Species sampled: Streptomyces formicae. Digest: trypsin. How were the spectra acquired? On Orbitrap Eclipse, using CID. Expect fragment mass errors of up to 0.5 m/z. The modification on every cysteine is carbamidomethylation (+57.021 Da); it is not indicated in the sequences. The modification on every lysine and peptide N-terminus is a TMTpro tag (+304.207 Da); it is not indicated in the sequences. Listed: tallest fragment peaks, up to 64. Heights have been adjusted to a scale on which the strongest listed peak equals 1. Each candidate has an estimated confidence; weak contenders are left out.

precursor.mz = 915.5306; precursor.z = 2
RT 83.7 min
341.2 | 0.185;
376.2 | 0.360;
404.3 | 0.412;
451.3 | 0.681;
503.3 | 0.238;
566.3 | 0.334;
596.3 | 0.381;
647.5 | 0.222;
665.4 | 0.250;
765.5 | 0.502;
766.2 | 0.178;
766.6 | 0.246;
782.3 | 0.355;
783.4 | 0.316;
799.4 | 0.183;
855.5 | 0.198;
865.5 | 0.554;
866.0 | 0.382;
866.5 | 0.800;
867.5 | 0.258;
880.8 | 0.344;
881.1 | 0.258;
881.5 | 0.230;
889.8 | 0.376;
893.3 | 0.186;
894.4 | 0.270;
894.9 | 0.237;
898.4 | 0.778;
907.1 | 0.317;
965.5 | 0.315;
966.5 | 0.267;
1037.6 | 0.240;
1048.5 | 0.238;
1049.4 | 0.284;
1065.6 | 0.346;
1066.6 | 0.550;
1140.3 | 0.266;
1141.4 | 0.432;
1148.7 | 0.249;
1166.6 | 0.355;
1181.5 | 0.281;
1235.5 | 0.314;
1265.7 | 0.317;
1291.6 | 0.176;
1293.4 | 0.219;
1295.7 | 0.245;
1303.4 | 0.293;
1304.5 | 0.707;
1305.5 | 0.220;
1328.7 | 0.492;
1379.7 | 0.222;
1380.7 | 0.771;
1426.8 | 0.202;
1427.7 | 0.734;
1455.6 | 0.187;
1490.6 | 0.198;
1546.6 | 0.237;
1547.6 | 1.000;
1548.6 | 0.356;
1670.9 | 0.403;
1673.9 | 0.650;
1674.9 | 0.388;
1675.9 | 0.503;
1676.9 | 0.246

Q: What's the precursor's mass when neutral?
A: The expression (m/z − 1.00728) × 2 evaluates to 1829.047 Da.

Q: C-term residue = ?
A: K, lysine.

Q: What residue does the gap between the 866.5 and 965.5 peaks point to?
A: Difference 99.0, in line with valine (V) (residue mass 99.1).

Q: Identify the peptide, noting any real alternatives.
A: VVFDTVAEVDK
Confidence: 0.99

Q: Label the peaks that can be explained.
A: [(451.3, "y(1)"), (566.3, "y(2)"), (665.4, "y(3)"), (865.5, "y(5)"), (1065.6, "y(7)"), (1426.8, "y(10)"), (404.3, "b(1)"), (503.3, "b(2)"), (765.5, "b(4)"), (866.5, "b(5)"), (965.5, "b(6)"), (1379.7, "b(10)"), (1048.5, "y(7)-NH3"), (376.2, "a(1)"), (867.5, "b(5) M+1")]